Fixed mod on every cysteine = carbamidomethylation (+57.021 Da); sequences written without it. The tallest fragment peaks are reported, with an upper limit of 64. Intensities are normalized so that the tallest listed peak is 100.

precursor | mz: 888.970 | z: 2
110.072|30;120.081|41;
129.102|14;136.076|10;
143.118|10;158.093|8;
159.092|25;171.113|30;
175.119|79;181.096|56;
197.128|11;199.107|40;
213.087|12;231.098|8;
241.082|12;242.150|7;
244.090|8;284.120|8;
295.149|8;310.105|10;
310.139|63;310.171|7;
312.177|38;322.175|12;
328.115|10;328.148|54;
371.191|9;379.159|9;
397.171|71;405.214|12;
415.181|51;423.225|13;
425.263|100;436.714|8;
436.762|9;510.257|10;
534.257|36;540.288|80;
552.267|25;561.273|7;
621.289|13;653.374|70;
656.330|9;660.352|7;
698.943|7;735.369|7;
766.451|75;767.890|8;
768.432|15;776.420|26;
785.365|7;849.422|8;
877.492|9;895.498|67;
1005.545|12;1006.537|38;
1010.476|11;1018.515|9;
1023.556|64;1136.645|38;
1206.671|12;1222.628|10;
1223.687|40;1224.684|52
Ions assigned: [(425.263, "y3"), (540.288, "y4"), (175.119, "y1"), (766.451, "y6"), (653.374, "y5"), (895.498, "y7"), (1023.556, "y8"), (1006.537, "y8-17"), (1136.645, "y9"), (312.177, "y2"), (110.072, "Imm-H"), (1005.545, "y8-18"), (322.175, "b3-18"), (213.087, "internal ET-18"), (371.191, "internal LQE"), (877.492, "y7-18"), (158.093, "y1-17"), (231.098, "internal ET"), (295.149, "y2-17"), (242.150, "internal LQ")]
Assignment: Q[Deamidated]LPAETLQELLDLHR
Posterior probability: 0.55
Alternative assignments: QLPAETLQELLDLHR with an M+1 precursor - 0.30
Deamidation and a 13C precursor both add about 1 Da.
Organism: Homo sapiens | Neutral mass: 1775.925 Da

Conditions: Origin (species): Homo sapiens. Fragmentation | HCD.